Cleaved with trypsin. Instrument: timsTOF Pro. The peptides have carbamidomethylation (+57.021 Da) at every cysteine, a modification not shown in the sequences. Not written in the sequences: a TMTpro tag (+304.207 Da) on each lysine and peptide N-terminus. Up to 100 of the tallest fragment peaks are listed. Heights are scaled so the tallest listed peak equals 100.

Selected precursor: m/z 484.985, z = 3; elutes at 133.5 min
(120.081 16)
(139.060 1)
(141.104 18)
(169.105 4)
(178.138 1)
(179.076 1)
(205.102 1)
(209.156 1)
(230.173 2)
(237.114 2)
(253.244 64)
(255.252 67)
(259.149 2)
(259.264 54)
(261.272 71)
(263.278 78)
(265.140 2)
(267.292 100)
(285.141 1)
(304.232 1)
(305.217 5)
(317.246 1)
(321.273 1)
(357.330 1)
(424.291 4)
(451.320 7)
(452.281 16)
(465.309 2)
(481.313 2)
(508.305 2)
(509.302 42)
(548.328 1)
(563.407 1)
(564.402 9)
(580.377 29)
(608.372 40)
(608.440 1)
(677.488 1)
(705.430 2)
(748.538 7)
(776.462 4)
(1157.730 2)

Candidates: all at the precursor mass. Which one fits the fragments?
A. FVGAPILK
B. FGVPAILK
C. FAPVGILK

Choice B, FGVPAILK. The b and y ions that match come to 6 for A, 9 for B and 5 for C.

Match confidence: confident, 99%
Marked peaks:
mz,ion
451.320,y1
564.402,y2
677.488,y3
748.538,y4
452.281,b1
509.302,b2
608.372,b3
705.430,b4
776.462,b5
424.291,a1
481.313,a2
580.377,a3
120.081,immonium F
305.217,intact tag